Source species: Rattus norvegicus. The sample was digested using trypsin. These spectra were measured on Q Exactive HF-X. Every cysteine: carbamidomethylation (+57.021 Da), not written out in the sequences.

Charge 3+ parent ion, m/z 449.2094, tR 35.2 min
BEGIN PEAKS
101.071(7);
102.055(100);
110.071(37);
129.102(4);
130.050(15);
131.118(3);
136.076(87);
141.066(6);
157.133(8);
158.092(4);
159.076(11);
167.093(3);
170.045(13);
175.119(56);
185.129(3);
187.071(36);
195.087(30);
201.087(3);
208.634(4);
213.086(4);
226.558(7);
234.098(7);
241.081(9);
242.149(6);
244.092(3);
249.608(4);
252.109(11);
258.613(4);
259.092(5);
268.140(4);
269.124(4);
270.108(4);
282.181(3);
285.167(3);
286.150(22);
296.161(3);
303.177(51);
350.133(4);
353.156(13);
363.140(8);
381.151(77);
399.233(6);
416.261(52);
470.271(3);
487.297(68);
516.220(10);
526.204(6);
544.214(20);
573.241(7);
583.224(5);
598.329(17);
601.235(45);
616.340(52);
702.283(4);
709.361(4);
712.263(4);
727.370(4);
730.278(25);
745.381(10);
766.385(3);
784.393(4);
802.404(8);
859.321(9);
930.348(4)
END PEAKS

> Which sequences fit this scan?
HGGEYGEEALQR, 0.99

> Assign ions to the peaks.
mz,ion
101.071,immonium Q
102.055,immonium E
110.071,immonium H
136.076,immonium Y
157.133,internal AL-CO
158.092,y1-NH3+
159.076,internal GE-CO
167.093,a2+
175.119,y1+
185.129,internal AL
187.071,internal GE
195.087,b2+
201.087,internal EA
208.634,y3++
234.098,b3-H2O+
241.081,internal EE-H2O
242.149,internal LQ
244.092,internal GGE
252.109,b3+
259.092,internal EE
285.167,y2-H2O+
286.150,y2-NH3+
303.177,y2+
350.133,internal GEY
353.156,a4+
363.140,b4-H2O+
381.151,b4+
399.233,y3-NH3+
416.261,y3+
470.271,y4-NH3+
487.297,y4+
516.220,a5+
526.204,b5-H2O+
544.214,b5+
573.241,a6+
583.224,b6-H2O+
598.329,y5-H2O+
601.235,b6+
616.340,y5+
702.283,a7+
712.263,b7-H2O+
727.370,y6-H2O+
730.278,b7+
745.381,y6+
784.393,y7-H2O+
802.404,y7+
859.321,b8+
930.348,b9+

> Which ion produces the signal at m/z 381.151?
m/z 381.151 represents b4+, namely the first 4 residues (HGGE), charge 1+.

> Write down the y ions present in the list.
y1, y2, y3, y4, y5, y6 and y7.

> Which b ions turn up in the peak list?
b2, b3, b4, b5, b6, b7, b8 and b9.

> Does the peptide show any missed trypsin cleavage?
None were missed.